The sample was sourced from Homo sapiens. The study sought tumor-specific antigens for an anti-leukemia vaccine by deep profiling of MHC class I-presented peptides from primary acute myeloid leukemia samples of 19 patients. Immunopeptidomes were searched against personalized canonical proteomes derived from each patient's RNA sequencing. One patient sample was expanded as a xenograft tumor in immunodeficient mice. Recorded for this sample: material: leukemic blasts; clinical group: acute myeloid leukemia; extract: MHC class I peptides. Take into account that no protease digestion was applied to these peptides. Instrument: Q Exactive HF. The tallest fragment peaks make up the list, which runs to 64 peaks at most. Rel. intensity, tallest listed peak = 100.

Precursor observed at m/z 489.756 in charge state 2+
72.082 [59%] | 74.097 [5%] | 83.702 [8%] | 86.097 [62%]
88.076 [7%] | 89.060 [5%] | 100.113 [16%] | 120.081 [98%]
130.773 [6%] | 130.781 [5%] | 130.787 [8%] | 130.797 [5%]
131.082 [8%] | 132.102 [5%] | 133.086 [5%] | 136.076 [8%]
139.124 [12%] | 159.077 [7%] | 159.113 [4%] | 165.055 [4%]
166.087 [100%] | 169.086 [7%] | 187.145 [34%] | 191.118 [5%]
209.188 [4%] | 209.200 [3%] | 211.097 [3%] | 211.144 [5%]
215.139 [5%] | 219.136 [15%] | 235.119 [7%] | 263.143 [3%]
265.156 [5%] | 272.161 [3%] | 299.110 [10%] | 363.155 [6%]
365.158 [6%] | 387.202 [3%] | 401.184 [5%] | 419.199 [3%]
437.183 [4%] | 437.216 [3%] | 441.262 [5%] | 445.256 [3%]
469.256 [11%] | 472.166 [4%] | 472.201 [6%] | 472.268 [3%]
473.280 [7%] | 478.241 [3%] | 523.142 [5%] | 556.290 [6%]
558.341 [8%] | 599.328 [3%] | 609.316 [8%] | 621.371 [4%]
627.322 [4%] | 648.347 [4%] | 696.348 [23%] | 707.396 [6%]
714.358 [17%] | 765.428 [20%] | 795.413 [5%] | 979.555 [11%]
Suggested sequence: FALHSASVF - 0.99
Modifications: none
Bond coverage: 5 of 8
Protein: Angio-associated migratory cell protein (AAMP, Q13685)
Protein's organism: Homo sapiens
Stretches of unproven order: F1-H4
Peak assignments:
72.082 imm V
86.097 imm L/I
120.081 imm F
131.082 internal SA-CO
159.077 internal SA
166.087 y1+
191.118 a2+
265.156 y2+
441.262 a4+
469.256 b4+
556.290 b5+
599.328 a6+
609.316 b6-H2O+
627.322 b6+
696.348 b7-H2O+
714.358 b7+
795.413 b8-H2O+